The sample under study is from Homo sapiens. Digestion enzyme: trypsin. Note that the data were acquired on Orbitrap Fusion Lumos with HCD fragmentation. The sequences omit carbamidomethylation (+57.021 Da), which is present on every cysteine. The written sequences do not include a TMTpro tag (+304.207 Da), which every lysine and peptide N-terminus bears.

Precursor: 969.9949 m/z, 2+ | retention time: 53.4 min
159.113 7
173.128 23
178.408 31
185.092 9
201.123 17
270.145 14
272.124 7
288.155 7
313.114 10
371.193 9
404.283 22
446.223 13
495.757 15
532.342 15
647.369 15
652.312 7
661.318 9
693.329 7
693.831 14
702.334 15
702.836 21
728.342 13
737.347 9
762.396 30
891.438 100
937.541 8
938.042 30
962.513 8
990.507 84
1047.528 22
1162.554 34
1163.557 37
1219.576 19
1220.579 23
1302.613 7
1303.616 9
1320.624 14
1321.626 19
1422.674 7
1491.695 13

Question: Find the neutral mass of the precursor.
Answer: The expression (m/z − 1.00728) × 2 evaluates to 1937.975 Da.

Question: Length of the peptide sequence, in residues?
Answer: 16 residues in total.

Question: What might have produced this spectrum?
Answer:
1. VQDDEVGDGTTSVTVL	0.99

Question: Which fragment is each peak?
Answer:
m/z 891.438: b5
m/z 990.507: b6
m/z 1163.557: b8 M+1
m/z 1162.554: b8
m/z 762.396: b4
m/z 173.128: VT-CO internal
m/z 1220.579: b9 M+1
m/z 404.283: b1
m/z 1047.528: b7
m/z 1219.576: b9
m/z 1321.626: b10 M+1
m/z 201.123: VT internal
m/z 647.369: b3
m/z 532.342: b2
m/z 270.145: TSV-H2O internal
m/z 1320.624: b10
m/z 1303.616: b10-H2O M+1
m/z 962.513: a6
m/z 272.124: VGD internal
m/z 288.155: TSV internal
m/z 1302.613: b10-H2O

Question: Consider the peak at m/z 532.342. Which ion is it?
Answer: The peak at m/z 532.342 is the ion b2, which here means the first 2 residues (VQ), charge 1+.

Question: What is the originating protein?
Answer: T-complex protein 1 subunit beta (CCT2, P78371), residues 90 to 105.